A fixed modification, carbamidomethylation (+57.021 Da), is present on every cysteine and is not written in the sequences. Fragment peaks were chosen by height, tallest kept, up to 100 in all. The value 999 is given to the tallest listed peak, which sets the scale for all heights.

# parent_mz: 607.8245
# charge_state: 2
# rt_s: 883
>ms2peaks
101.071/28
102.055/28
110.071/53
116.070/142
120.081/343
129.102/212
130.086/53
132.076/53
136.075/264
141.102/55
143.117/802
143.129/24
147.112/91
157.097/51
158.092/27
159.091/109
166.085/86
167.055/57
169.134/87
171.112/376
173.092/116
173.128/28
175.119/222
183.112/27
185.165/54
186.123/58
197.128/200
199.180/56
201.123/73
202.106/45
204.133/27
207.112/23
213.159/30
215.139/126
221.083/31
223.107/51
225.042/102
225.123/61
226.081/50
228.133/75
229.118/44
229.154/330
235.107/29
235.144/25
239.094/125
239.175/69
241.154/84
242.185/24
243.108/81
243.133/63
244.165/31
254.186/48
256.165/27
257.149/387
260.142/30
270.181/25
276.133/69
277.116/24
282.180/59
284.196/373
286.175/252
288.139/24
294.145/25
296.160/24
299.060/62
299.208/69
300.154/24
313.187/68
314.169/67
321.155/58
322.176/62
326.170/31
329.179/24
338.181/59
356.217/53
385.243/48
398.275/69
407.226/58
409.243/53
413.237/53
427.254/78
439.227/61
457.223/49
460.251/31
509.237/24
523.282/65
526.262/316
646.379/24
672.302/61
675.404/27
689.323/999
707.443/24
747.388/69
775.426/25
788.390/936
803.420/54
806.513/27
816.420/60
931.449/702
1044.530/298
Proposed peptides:
1. GILE(+14.02)VYSTYR	0.90
Elemental formula: C56H87N13O17 | From protein: V-type proton ATPase subunit d (vatD-1, P54641) | Species: Dictyostelium discoideum
Annotation:
136.075 → immonium Y
143.117 → a(2)
158.092 → y(1)-NH3
171.112 → b(2)
175.119 → y(1)
215.139 → int. E(+14.02)V-CO
225.123 → int. E(+14.02)V-H2O
229.154 → int. LE(+14.02)-CO
243.133 → int. E(+14.02)V
257.149 → int. LE(+14.02)
284.196 → b(3)
321.155 → y(2)-NH3
338.181 → y(2)
356.217 → int. LE(+14.02)V
409.243 → b(4)-H2O
427.254 → b(4)
439.227 → y(3)
457.223 → y(7)-H2O²⁺
509.237 → y(4)-NH3
526.262 → y(4)
672.302 → y(5)-NH3
689.323 → y(5)
788.390 → y(6)
931.449 → y(7)
1044.530 → y(8)

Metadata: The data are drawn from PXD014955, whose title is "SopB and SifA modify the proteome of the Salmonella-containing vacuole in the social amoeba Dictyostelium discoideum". Species listed for the study: Dictyostelium discoideum and Salmonella enterica subsp. enterica serovar Typhimurium str. 14028S. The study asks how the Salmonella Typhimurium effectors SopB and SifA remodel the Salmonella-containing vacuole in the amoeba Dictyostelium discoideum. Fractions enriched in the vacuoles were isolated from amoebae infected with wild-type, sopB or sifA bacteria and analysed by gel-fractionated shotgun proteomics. Sample conditions: fraction: gel slice 7. Digestion of the proteins employed trypsin. Acquisition: HCD on Q Exactive.